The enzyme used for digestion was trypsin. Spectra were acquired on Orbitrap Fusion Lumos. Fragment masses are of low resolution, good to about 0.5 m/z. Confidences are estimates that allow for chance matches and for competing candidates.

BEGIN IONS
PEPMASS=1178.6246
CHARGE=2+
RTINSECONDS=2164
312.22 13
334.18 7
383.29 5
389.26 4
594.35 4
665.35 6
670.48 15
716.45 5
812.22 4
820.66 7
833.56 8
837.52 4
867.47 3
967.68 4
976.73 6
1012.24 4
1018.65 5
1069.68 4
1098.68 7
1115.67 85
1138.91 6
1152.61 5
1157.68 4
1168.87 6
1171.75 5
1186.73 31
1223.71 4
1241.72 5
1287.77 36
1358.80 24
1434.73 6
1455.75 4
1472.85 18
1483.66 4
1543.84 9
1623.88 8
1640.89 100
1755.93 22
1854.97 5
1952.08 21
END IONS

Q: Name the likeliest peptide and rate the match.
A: IGYAPVDPANATAPGQYPLATLR (high, 90%)

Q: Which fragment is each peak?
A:
* 334.18 = b3
* 389.26 = y3
* 670.48 = y6
* 716.45 = b7
* 812.22 = y16-H2O^2
* 833.56 = y7
* 867.47 = b9-NH3
* 967.68 = y19-H2O^2
* 976.73 = y19^2
* 1012.24 = y20^2
* 1018.65 = y9
* 1069.68 = b11
* 1098.68 = y10-NH3
* 1115.67 = y10
* 1152.61 = b12-H2O
* 1186.73 = y11
* 1223.71 = b13-H2O
* 1241.72 = b13
* 1287.77 = y12
* 1358.80 = y13
* 1455.75 = y14-NH3
* 1472.85 = y14
* 1543.84 = y15
* 1623.88 = y16-NH3
* 1640.89 = y16
* 1755.93 = y17
* 1854.97 = y18
* 1952.08 = y19